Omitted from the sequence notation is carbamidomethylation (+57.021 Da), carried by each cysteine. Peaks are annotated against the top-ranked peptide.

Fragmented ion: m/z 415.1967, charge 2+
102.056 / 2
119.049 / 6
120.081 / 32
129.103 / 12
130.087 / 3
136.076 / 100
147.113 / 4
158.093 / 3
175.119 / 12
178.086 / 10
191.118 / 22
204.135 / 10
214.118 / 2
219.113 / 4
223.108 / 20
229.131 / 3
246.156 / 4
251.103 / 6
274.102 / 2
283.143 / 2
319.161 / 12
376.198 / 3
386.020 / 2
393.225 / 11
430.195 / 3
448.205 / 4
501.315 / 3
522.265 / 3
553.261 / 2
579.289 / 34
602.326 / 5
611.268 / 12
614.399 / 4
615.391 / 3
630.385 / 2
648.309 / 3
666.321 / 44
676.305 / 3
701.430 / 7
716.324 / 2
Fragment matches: {"175.119": "y1 +R", "246.156": "y2 +A", "393.225": "y3 +F", "522.265": "y4 +E", "579.289": "y5 +G", "666.321": "y6 +S", "251.103": "b2 +YS", "158.093": "y1-NH3", "229.131": "y2-NH3", "376.198": "y3-NH3", "648.309": "y6-H2O", "223.108": "a2", "191.118": "internal FA-CO", "219.113": "internal FA", "274.102": "internal SGE", "102.056": "imm E", "120.081": "imm F", "136.076": "imm Y"}
Proposed peptide: YSGEFAR (confidence 99%)
Modified residues: none; Chemical formula: C37H52N10O12; Theoretical neutral mass: 828.3766 Da; Mass error: +2.7 ppm; Backbone bonds with an ion: 6 of 6; Organism: Burkholderia thailandensis; Neutral mass: 828.379 Da; Stretches of unproven order: none

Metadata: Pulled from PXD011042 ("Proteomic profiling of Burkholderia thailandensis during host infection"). The study's record names Homo sapiens and Burkholderia thailandensis. The study applies BONCAT labelling (azidonorleucine incorporated through an engineered methionyl-tRNA synthetase, then biotin click chemistry and streptavidin enrichment) to Burkholderia thailandensis. It profiles the bacterial proteome during infection of A549 human lung epithelial cells and compares it with bacterial monoculture in LB. Input lysates and enriched eluates were analysed, with three biological replicates per condition for the quantitative comparison. Sample details: extract: total lysate (input); fraction: gel band 10. Proteins were subjected to digestion with trypsin. The instrument in this experiment was Q Exactive.